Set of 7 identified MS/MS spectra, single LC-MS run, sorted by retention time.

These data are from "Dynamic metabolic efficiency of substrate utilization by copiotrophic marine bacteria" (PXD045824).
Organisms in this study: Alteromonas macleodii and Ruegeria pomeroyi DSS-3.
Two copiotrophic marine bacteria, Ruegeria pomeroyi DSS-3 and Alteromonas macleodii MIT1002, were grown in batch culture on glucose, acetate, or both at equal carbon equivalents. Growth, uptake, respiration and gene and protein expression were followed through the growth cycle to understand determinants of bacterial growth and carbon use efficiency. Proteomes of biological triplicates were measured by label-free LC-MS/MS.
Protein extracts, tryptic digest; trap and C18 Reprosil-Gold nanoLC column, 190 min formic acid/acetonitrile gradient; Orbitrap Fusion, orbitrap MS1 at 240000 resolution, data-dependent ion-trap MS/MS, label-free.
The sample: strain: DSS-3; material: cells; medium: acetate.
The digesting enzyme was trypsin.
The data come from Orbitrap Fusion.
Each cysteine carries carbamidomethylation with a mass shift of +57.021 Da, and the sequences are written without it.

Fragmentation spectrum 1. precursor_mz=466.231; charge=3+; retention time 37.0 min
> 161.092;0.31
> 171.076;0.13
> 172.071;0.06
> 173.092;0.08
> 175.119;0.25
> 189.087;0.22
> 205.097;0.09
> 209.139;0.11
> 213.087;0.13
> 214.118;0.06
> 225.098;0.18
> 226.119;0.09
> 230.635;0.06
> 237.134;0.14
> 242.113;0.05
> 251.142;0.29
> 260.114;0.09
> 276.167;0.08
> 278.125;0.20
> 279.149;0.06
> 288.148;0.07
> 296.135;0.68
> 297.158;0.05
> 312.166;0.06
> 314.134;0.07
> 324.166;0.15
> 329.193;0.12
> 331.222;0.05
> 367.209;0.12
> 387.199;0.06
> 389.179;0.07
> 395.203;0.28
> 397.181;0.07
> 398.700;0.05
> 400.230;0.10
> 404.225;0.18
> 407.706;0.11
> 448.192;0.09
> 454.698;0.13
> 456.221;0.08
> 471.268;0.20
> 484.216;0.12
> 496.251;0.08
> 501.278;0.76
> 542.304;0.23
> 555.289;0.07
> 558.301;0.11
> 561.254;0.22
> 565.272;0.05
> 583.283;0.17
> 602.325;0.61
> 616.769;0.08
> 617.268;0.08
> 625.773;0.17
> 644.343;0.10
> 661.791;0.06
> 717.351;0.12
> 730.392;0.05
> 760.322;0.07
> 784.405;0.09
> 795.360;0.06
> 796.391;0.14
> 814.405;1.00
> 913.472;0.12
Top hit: STASHVPDTPQTR, probability 99%
Identified fragments: 175.119 y1; 276.167 y2; 404.225 y3; 501.278 y4; 251.142 y4²⁺; 602.325 y5; 717.351 y6; 814.405 y7; 407.706 y7²⁺; 913.472 y8; 189.087 b2; 484.216 b5; 583.283 b6; 795.360 b8; 387.199 y3-NH3; 796.391 y7-H2O; 398.700 y7-H2O²⁺; 171.076 b2-H2O; 242.113 b3-H2O; 565.272 b6-H2O; 389.179 b8-H2O²⁺; 161.092 a2; 456.221 a5; 555.289 a6; 173.092 int. TA; 209.139 int. HV-CO; 213.087 int. PD; 225.098 int. SH; 226.119 int. PQ; 237.134 int. HV; 278.125 int. ASH-H2O; 296.135 int. ASH; 314.134 int. PDT; 324.166 int. SHV; 395.203 int. ASHV; 397.181 int. TASH

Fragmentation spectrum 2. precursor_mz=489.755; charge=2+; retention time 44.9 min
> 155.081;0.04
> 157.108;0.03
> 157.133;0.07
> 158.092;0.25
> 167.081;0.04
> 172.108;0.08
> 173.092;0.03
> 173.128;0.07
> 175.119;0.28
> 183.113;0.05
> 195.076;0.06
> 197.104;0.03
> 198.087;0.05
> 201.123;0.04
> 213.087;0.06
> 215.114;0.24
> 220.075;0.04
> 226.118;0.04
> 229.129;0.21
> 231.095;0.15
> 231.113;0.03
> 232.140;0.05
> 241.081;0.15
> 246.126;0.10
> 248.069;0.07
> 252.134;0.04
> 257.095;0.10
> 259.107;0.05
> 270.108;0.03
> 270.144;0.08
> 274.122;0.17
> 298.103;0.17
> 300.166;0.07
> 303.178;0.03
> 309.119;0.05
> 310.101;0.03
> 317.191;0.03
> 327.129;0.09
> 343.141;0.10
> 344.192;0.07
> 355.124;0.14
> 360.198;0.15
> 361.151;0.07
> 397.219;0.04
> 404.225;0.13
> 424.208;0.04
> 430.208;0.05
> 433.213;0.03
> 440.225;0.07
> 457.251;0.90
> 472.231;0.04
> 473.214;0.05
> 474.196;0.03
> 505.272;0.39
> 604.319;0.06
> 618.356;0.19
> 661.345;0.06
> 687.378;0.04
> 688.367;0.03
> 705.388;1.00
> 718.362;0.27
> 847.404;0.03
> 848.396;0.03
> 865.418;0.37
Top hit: ICSITSAAR, probability 99%
Identified fragments: 175.119 y1; 317.191 y3; 404.225 y4; 505.272 y5; 618.356 y6; 705.388 y7; 865.418 y8; 433.213 y8²⁺; 274.122 b2; 361.151 b3; 157.108 y1-H2O; 158.092 y1-NH3; 229.129 y2-NH3; 300.166 y3-NH3; 687.378 y7-H2O; 688.367 y7-NH3; 344.192 y7-H2O²⁺; 847.404 y8-H2O; 848.396 y8-NH3; 424.208 y8-H2O²⁺; 343.141 b3-H2O; 246.126 a2; 173.128 int. SI-CO; 183.113 int. SI-H2O; 201.123 int. SI; 220.075 int. CS-CO; 248.069 int. CS
Likely co-fragmented peptide: EEGGFPGAGR, charge 2, m/z 488.73; its peaks: 232.140 y2; 303.178 y3; 360.198 y4; 457.251 y5; 604.319 y6; 661.345 y7; 718.362 y8

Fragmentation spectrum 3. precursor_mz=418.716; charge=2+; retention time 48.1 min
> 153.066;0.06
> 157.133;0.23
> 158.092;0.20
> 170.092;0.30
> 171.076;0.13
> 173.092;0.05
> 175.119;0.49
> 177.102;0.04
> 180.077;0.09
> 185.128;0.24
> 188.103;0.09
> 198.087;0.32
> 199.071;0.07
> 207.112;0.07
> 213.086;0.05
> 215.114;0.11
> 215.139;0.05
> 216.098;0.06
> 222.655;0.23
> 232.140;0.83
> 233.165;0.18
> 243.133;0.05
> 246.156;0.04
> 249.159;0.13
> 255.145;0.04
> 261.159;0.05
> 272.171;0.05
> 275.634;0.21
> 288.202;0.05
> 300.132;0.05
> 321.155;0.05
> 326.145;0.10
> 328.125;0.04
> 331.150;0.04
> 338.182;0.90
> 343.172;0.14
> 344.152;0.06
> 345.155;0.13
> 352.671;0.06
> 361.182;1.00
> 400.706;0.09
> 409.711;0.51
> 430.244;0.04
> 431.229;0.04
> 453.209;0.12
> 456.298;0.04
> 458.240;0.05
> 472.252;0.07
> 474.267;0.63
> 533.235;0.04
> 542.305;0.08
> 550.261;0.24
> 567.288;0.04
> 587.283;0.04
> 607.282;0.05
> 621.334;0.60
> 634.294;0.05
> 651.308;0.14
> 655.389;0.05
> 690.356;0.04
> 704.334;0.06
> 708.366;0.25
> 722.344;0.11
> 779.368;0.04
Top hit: QSFIEGR, probability 99%
Identified fragments: 175.119 y1; 232.140 y2; 361.182 y3; 474.267 y4; 621.334 y5; 708.366 y6; 216.098 b2; 158.092 y1-NH3; 215.114 y2-NH3; 343.172 y3-H2O; 344.152 y3-NH3; 690.356 y6-H2O; 198.087 b2-H2O; 199.071 b2-NH3; 345.155 b3-H2O; 458.240 b4-H2O; 587.283 b5-H2O; 188.103 a2; 409.711 parent-H2O²⁺; 215.139 int. IE-CO; 233.165 int. FI-CO; 243.133 int. IE; 261.159 int. FI
Likely co-fragmented peptide: LATPDYR, charge 2, m/z 418.22; its peaks: 185.128 b2; 338.182 y2; 453.209 y3; 550.261 y4; 651.308 y5; 722.344 y6

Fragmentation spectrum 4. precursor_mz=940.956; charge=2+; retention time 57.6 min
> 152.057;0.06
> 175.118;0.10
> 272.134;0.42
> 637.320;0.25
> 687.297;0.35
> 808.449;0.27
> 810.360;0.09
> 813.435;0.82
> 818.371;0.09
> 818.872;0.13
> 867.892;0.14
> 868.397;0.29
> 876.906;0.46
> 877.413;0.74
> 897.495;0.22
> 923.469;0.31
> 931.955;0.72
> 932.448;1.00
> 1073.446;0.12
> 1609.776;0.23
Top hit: RDSGGVDRDDTFGSVAVK, probability 90%
Identified fragments: 808.449 y8; 923.469 y9; 1609.776 y16; 272.134 b2; 687.297 b7; 1073.446 b10; 818.371 b16²⁺; 867.892 b17²⁺; 931.955 parent-H2O²⁺; 932.448 parent-NH3²⁺; 818.872 b16²⁺ iso1; 868.397 b17²⁺ iso1

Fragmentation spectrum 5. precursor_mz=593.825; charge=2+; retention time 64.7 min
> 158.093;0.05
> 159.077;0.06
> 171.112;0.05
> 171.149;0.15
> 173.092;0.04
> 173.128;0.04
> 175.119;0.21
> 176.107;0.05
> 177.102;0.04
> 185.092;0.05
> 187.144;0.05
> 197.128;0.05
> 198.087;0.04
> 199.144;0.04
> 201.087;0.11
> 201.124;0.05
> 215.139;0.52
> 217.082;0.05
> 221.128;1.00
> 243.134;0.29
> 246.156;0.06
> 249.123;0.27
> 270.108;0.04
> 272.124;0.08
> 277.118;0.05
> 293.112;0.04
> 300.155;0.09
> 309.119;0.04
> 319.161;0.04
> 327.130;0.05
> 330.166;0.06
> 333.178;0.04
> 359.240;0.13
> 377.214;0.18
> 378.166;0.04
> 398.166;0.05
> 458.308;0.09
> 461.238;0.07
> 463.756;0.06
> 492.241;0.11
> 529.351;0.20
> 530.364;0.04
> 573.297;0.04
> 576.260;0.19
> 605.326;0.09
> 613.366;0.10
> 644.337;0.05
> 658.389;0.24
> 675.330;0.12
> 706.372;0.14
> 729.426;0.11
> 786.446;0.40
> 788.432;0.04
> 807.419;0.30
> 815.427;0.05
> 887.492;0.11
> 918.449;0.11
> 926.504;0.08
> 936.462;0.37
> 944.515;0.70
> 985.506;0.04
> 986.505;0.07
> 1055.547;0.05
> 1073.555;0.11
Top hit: LEGTGAEAVLAR, probability 99%
Identified fragments: 175.119 y1; 246.156 y2; 359.240 y3; 458.308 y4; 529.351 y5; 658.389 y6; 729.426 y7; 786.446 y8; 887.492 y9; 944.515 y10; 1073.555 y11; 243.134 b2; 300.155 b3; 158.093 y1-NH3; 926.504 y10-H2O; 463.756 y10-H2O²⁺; 1055.547 y11-H2O; 215.139 a2; 159.077 int. GT; 171.112 int. AV; 173.092 int. AE-CO; 201.087 int. AE; 272.124 int. AEA
Likely co-fragmented peptide: TFETTLDTTR, charge 2, m/z 592.79; its peaks: 249.123 b2; 377.214 y3; 378.166 b3; 492.241 y4; 605.326 y5; 706.372 y6; 807.419 y7; 936.462 y8

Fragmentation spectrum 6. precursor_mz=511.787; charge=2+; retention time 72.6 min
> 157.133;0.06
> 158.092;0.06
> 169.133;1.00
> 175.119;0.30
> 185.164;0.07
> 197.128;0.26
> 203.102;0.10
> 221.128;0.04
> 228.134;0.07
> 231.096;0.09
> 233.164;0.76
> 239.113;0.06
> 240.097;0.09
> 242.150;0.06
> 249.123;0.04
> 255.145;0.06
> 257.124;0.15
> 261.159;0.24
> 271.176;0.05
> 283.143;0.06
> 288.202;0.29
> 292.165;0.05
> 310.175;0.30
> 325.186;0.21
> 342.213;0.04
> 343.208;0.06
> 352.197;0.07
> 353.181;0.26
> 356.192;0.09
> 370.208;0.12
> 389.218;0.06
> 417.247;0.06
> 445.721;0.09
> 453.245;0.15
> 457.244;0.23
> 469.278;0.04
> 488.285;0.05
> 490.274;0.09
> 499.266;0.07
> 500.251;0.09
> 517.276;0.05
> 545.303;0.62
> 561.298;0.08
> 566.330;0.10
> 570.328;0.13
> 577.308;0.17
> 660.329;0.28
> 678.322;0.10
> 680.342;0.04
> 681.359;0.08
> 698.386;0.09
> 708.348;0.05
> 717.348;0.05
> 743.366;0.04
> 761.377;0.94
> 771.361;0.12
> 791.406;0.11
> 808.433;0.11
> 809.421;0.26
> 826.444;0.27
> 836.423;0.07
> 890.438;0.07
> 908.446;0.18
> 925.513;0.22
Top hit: PVQQLFYK, probability 99%
Identified fragments: 310.175 y2; 457.244 y3; 570.328 y4; 698.386 y5; 826.444 y6; 925.513 y7; 197.128 b2; 325.186 b3; 453.245 b4; 566.330 b5; 292.165 y2-H2O; 681.359 y5-NH3; 809.421 y6-NH3; 169.133 a2; 356.192 int. VQQ; 370.208 int. QQL; 389.218 int. QLF; 469.278 int. VQQL; 517.276 int. QQLF
Likely co-fragmented peptide: LFTDGAELR, charge 2, m/z 511.27; its peaks: 175.119 y1; 261.159 b2; 288.202 y2; 417.247 y3; 488.285 y4; 545.303 y5; 660.329 y6; 761.377 y7; 908.446 y8

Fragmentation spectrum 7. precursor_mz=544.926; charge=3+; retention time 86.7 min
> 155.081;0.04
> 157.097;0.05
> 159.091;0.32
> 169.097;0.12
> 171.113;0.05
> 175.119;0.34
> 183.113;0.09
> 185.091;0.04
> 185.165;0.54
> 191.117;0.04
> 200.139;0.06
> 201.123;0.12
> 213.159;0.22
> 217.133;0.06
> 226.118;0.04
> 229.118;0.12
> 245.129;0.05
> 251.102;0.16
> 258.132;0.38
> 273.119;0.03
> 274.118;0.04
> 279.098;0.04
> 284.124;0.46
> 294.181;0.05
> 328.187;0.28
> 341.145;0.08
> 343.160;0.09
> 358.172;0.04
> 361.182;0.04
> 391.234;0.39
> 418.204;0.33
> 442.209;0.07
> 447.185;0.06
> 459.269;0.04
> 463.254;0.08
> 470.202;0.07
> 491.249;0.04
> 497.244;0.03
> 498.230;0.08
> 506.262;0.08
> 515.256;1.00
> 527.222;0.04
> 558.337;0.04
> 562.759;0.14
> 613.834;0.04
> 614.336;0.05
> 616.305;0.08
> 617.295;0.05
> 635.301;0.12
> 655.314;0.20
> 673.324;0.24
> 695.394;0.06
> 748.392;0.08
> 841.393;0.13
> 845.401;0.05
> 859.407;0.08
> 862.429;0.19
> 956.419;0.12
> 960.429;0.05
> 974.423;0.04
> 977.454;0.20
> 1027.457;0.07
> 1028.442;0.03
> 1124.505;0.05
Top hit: LVDYPADWGTPGADR, probability 99%
Identified fragments: 175.119 y1; 361.182 y3; 418.204 y4; 515.256 y5; 258.132 y5²⁺; 616.305 y6; 673.324 y7; 859.407 y8; 974.423 y9; 213.159 b2; 328.187 b3; 491.249 b4; 273.119 y2-NH3; 497.244 y5-H2O; 498.230 y5-NH3; 655.314 y7-H2O; 841.393 y8-H2O; 956.419 y9-H2O; 1027.457 y10-H2O; 1028.442 y10-NH3; 1124.505 y11-H2O; 562.759 y11-H2O²⁺; 185.165 a2; 463.254 a4; 155.081 int. PG; 169.097 int. PA; 226.118 int. PGA; 251.102 int. DY-CO; 279.098 int. DY; 284.124 int. PAD; 341.145 int. PGAD; 442.209 int. WGTP; 447.185 int. DYPA; 470.202 int. PADW; 527.222 int. PADWG; 159.091 imm W
Likely co-fragmented peptide: LDNLEDPFK, charge 2, m/z 545.77; its peaks: 229.118 b2; 294.181 y2; 343.160 b3; 391.234 y3; 506.262 y4; 635.301 y5; 862.429 y7; 977.454 y8